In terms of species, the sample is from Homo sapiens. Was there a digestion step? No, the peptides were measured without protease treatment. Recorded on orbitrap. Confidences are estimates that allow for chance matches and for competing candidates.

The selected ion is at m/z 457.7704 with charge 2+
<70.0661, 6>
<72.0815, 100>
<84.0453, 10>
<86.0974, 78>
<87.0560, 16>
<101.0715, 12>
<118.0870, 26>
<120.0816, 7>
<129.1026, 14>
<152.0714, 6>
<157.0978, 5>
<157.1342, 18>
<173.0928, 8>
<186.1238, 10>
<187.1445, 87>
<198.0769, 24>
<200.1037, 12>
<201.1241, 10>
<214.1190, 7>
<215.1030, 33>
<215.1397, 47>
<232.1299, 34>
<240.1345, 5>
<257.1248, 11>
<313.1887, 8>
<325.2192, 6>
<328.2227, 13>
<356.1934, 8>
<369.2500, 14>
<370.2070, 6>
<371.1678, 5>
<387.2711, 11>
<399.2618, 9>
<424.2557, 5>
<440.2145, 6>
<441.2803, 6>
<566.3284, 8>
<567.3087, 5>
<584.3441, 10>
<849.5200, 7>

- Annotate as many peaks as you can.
  y_1 118.0870; y_2 232.1299; b_2 215.1397; b_3 328.2227; b_4 399.2618; b_6 584.3441; y_2-H2O 214.1190; y_2-NH3 215.1030; y_3-H2O 313.1887; y_4-H2O 370.2070; b_6-H2O 566.3284; a_2 187.1445; int(GV-CO) 129.1026; int(GV) 157.0978; int(AQ) 200.1037; int(AQG) 257.1248; int(AQGV) 356.1934; imm V 72.0815; imm Q-NH3 84.0453; imm L/I 86.0974; imm N 87.0560; imm Q 101.0715

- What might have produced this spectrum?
  TLIAQGVNV
Conf.: very strong
Alternative assignments: none close

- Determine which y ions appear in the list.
  y1 and y2.

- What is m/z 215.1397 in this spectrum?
  The annotation at m/z 215.1397 is b_2, which stands for the first 2 residues (TL), charge 1+.

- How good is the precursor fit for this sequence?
  With a calculated m/z of 457.7689, the error comes to +3.2 ppm.

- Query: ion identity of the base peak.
  For m/z 72.0815, the assignment is imm V: the immonium ion of valine.